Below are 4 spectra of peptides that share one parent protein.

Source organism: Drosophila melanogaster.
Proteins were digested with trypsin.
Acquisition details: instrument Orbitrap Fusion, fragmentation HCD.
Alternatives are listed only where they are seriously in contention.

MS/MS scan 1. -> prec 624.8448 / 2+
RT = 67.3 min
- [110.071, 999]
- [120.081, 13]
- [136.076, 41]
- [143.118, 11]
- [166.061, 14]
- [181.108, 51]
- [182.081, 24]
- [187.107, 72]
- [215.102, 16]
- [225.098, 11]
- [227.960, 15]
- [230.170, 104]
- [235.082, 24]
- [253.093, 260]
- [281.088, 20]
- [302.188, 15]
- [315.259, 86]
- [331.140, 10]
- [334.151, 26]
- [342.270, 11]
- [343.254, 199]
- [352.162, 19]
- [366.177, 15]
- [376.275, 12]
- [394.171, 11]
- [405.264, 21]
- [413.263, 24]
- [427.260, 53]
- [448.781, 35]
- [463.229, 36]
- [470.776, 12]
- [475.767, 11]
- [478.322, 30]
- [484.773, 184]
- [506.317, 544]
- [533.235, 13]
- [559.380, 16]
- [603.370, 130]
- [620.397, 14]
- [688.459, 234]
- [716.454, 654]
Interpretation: [TMT6plex]-IYPLHDVY 0.98
Fragment ions:
- y_1, 182.081
- y_4, 533.235
- b_1, 343.254
- b_2, 506.317
- b_3, 603.370
- b_4, 716.454
- b_5^2, 427.260
- b_6^2, 484.773
- b_6-H2O^2, 475.767
- a_1, 315.259
- a_2, 478.322
- a_4, 688.459
- int(DV-CO), 187.107
- int(DV), 215.102
- int(HD-CO), 225.098
- int(HD), 253.093
- int(HDV), 352.162
- int(LHD), 366.177
- int(PLHD), 463.229
- immonium H, 110.071
- immonium Y, 136.076
- whole tag, 230.170

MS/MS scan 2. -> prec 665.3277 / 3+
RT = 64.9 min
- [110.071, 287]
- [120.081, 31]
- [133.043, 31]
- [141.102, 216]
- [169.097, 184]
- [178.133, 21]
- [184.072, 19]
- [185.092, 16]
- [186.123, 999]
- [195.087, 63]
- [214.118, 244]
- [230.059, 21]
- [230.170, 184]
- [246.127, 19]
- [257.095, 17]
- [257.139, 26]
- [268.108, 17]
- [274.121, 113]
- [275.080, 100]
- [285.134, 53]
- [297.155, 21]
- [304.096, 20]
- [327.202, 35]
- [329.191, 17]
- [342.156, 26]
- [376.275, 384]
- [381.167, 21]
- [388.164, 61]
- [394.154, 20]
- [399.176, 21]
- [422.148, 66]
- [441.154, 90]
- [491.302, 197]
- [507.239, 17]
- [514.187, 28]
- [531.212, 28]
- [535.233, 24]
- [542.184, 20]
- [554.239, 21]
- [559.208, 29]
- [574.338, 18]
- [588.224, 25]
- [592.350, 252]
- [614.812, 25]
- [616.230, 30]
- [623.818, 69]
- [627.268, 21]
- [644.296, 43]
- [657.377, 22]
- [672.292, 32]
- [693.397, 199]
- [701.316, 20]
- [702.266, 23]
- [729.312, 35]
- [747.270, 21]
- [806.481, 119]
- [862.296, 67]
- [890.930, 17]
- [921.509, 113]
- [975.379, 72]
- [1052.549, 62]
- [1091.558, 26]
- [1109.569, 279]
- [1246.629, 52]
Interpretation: NVLC[Carbamidomethyl]NFHGMDLTTDK[TMT6plex] 0.99
Fragment ions:
- y_1, 376.275
- y_2, 491.302
- y_3, 592.350
- y_4, 693.397
- y_5, 806.481
- y_6, 921.509
- y_7, 1052.549
- y_8, 1109.569
- y_9, 1246.629
- y_9^2, 623.818
- y_13^2, 890.930
- b_2, 214.118
- b_3, 327.202
- y_3-H2O, 574.338
- y_8-H2O, 1091.558
- y_9-H2O^2, 614.812
- a_2, 186.123
- int(HG), 195.087
- int(LC[Carbamidomethyl]-CO), 246.127
- int(FH-CO), 257.139
- int(LC[Carbamidomethyl]), 274.121
- int(C[Carbamidomethyl]N), 275.080
- int(FH), 285.134
- int(GMD), 304.096
- int(FHG), 342.156
- int(LC[Carbamidomethyl]N), 388.164
- int(NFH), 399.176
- int(C[Carbamidomethyl]NF), 422.148
- int(HGMD), 441.154
- int(LC[Carbamidomethyl]NF), 535.233
- int(C[Carbamidomethyl]NFH), 559.208
- immonium H, 110.071
- immonium F, 120.081
- immonium C(cam), 133.043
- whole tag, 230.170

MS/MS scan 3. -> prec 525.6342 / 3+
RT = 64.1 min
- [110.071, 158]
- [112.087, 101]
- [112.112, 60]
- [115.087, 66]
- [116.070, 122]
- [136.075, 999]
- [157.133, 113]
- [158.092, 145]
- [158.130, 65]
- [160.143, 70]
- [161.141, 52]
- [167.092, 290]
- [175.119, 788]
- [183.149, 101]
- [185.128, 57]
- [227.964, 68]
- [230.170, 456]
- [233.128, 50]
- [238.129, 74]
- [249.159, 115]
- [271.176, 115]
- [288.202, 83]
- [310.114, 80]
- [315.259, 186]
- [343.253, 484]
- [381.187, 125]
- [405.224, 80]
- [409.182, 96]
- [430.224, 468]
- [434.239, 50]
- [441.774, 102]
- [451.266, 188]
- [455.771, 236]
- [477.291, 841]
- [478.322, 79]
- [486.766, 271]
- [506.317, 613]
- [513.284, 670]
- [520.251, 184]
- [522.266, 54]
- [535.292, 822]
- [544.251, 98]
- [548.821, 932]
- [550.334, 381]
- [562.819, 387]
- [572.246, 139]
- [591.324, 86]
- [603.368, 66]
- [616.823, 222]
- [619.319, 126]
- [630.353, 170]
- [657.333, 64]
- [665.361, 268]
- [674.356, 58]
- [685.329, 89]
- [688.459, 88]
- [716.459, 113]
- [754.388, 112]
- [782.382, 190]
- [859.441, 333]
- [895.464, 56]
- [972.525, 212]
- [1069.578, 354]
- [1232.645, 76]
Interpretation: [TMT6plex]-IYPLH[Carbamidomethyl]DVYIR 0.90
Fragment ions:
- y_1, 175.119
- y_2, 288.202
- y_3, 451.266
- y_4, 550.334
- y_5, 665.361
- y_6, 859.441
- y_6^2, 430.224
- y_7, 972.525
- y_7^2, 486.766
- y_8, 1069.578
- y_8^2, 535.292
- y_9, 1232.645
- y_9^2, 616.823
- b_1, 343.253
- b_2, 506.317
- b_3, 603.368
- b_4, 716.459
- b_5^2, 455.771
- b_6^2, 513.284
- b_7^2, 562.819
- y_1-NH3, 158.092
- y_2-NH3, 271.176
- y_3-NH3, 434.239
- a_1, 315.259
- a_2, 478.322
- a_4, 688.459
- int(H[Carbamidomethyl]D), 310.114
- int(PLH[Carbamidomethyl]), 405.224
- int(H[Carbamidomethyl]DV), 409.182
- int(PLH[Carbamidomethyl]D), 520.251
- int(LH[Carbamidomethyl]DV), 522.266
- int(H[Carbamidomethyl]DVY), 572.246
- int(PLH[Carbamidomethyl]DV), 619.319
- int(PLH[Carbamidomethyl]DVY), 782.382
- immonium H, 110.071
- immonium R-NH3, 112.087
- immonium Y, 136.075
- whole tag, 230.170

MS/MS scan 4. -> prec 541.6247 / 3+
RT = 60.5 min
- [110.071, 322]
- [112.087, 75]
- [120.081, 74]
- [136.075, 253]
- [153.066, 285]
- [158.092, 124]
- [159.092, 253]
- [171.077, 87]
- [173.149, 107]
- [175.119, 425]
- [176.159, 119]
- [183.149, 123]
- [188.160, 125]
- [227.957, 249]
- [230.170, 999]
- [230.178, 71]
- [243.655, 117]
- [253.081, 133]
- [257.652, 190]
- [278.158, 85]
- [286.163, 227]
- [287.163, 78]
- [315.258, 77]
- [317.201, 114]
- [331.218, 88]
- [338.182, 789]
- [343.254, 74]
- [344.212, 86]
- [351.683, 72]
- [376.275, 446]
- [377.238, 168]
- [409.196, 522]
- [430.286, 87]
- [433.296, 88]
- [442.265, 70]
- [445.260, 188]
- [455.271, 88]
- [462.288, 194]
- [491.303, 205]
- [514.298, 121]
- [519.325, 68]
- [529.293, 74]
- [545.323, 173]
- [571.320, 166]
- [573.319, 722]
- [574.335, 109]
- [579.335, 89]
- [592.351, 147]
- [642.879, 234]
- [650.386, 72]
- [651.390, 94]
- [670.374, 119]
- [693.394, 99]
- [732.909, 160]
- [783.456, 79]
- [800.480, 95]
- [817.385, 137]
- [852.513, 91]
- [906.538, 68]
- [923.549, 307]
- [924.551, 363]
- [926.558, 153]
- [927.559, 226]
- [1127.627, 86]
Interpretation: [TMT6plex]-FHGMDLTTDK[TMT6plex] 0.99
Fragment ions:
- y_1, 376.275
- y_2, 491.303
- y_3, 592.351
- y_4, 693.394
- b_1, 377.238
- b_2, 514.298
- b_2^2, 257.652
- b_3, 571.320
- b_3^2, 286.163
- b_4^2, 351.683
- b_5, 817.385
- b_5^2, 409.196
- y_3-H2O, 574.335
- immonium H, 110.071
- immonium F, 120.081
- whole tag, 230.170

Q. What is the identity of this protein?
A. Small ribosomal subunit protein eS1 (RpS3A, P55830).

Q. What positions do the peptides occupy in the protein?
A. NVLCNFHGMDLTTDK (98-112), FHGMDLTTDK (103-112), IYPLHDVY (207-214), IYPLHDVYIR (207-216).

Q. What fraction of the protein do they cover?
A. Out of 268 residues, 25; that is 9%.